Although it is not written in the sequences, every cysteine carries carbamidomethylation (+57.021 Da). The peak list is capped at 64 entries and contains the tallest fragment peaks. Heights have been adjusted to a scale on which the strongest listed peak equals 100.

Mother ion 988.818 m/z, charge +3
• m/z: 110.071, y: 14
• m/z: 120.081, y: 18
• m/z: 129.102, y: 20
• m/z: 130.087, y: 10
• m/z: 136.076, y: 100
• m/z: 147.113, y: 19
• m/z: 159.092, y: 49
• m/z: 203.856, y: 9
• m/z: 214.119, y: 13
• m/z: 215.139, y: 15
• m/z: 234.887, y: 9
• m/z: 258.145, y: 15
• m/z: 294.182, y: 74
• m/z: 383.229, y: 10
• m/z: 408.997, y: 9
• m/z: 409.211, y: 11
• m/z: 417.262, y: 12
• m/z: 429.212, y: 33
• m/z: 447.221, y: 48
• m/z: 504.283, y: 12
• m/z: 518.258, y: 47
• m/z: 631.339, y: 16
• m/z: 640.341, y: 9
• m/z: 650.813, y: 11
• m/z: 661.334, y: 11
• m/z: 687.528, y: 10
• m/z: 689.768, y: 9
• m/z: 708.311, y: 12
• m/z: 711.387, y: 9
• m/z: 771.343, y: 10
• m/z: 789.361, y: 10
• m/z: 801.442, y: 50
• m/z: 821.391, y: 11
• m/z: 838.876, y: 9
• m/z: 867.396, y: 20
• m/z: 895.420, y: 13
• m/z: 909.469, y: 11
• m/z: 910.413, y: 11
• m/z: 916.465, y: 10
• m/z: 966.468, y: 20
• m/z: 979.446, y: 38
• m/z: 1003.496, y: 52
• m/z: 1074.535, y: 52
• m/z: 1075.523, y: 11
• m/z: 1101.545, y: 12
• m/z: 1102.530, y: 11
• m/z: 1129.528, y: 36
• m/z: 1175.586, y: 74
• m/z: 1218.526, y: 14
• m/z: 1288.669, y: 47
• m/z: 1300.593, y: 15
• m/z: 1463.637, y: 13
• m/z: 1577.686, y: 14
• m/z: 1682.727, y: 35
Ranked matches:
1. RFVSSSSSGAYGGGYGGVLTASDGLLAGNEK (99%)
Formula: C127H198N36O46
Monoisotopic mass: 2963.4261 Da
Backbone bonds with an ion: 16 of 30
Protein: Keratin, type I cytoskeletal 19 (KRT19, P08727)
Location: 51-81
Specificity: one end was not made by the enzyme
Order taken from the database: R1-G9, G24-L25, G28-E30
Peak assignments:
• m/z: 110.071, y: 14, annotation: ?
• m/z: 120.081, y: 18, annotation: immonium F
• m/z: 129.102, y: 20, annotation: y1-18
• m/z: 130.087, y: 10, annotation: y1-17
• m/z: 136.076, y: 100, annotation: immonium Y
• m/z: 147.113, y: 19, annotation: y1
• m/z: 159.092, y: 49, annotation: ?
• m/z: 203.856, y: 9, annotation: ?
• m/z: 214.119, y: 13, annotation: int GGV
• m/z: 215.139, y: 15, annotation: int LT
• m/z: 234.887, y: 9, annotation: ?
• m/z: 258.145, y: 15, annotation: y2-18
• m/z: 294.182, y: 74, annotation: ?
• m/z: 383.229, y: 10, annotation: ?
• m/z: 408.997, y: 9, annotation: ?
• m/z: 409.211, y: 11, annotation: ?
• m/z: 417.262, y: 12, annotation: ?
• m/z: 429.212, y: 33, annotation: y4-18
• m/z: 447.221, y: 48, annotation: y4
• m/z: 504.283, y: 12, annotation: ?
• m/z: 518.258, y: 47, annotation: y5
• m/z: 631.339, y: 16, annotation: y6
• m/z: 640.341, y: 9, annotation: ?
• m/z: 650.813, y: 11, annotation: ?
• m/z: 661.334, y: 11, annotation: ?
• m/z: 687.528, y: 10, annotation: ?
• m/z: 689.768, y: 9, annotation: ?
• m/z: 708.311, y: 12, annotation: ?
• m/z: 711.387, y: 9, annotation: ?
• m/z: 771.343, y: 10, annotation: ?
• m/z: 789.361, y: 10, annotation: b17^2+
• m/z: 801.442, y: 50, annotation: y8
• m/z: 821.391, y: 11, annotation: b8-17
• m/z: 838.876, y: 9, annotation: b18^2+
• m/z: 867.396, y: 20, annotation: ?
• m/z: 895.420, y: 13, annotation: b9
• m/z: 909.469, y: 11, annotation: y20-18^2+
• m/z: 910.413, y: 11, annotation: ?
• m/z: 916.465, y: 10, annotation: y9
• m/z: 966.468, y: 20, annotation: b10
• m/z: 979.446, y: 38, annotation: ?
• m/z: 1003.496, y: 52, annotation: y10
• m/z: 1074.535, y: 52, annotation: y11
• m/z: 1075.523, y: 11, annotation: ?
• m/z: 1101.545, y: 12, annotation: ?
• m/z: 1102.530, y: 11, annotation: ?
• m/z: 1129.528, y: 36, annotation: b11
• m/z: 1175.586, y: 74, annotation: y12
• m/z: 1218.526, y: 14, annotation: ?
• m/z: 1288.669, y: 47, annotation: y13
• m/z: 1300.593, y: 15, annotation: b14
• m/z: 1463.637, y: 13, annotation: b15
• m/z: 1577.686, y: 14, annotation: b17
• m/z: 1682.727, y: 35, annotation: ?

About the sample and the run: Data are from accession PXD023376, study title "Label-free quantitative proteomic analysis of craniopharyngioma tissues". The sample under study is from Homo sapiens. Enzymatic digestion was performed using trypsin. Spectra from Q Exactive Plus, fragmentation method HCD.